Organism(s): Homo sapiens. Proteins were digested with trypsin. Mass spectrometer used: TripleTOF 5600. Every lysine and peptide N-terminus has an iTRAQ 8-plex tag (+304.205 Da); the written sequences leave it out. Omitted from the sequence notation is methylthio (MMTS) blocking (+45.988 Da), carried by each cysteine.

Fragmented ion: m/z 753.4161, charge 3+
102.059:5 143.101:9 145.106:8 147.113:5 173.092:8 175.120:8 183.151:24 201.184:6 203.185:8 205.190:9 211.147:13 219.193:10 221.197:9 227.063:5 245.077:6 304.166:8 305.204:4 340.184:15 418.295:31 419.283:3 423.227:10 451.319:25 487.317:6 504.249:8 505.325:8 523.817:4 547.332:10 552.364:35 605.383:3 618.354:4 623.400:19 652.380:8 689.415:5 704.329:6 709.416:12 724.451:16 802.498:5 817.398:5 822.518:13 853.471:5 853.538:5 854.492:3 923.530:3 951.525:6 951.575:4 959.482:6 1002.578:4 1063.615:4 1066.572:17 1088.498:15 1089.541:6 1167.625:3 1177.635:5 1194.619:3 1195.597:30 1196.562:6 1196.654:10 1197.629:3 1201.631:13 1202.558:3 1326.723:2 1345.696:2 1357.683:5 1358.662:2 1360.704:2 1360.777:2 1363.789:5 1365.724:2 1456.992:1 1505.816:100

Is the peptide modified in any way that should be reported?
None.

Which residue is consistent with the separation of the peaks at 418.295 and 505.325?
With a residue mass of 87.032, serine (S) matches the gap of 87.030.

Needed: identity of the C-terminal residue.
Lysine, K.

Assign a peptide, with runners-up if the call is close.
LSFGLEDEPLETATK (prob. 99%)

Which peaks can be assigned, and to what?
340.184,int(EPL)
418.295,b1
451.319,y1
487.317,b2-H2O
505.325,b2
552.364,y2
605.383,y3-H2O
623.400,y3
709.416,b4
724.451,y4
822.518,b5
1063.615,y7
1066.572,b7
1195.597,b8

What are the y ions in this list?
y1, y2, y3, y4 and y7.

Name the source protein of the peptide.
Erlin-2 (ERLIN2, O94905), residues 323 to 337.

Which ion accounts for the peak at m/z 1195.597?
The peak at m/z 1195.597 is b8: the first 8 residues (LSFGLEDE), charge 1+.

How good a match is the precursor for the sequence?
The computed m/z is 753.4174; the error is therefore -1.7 ppm.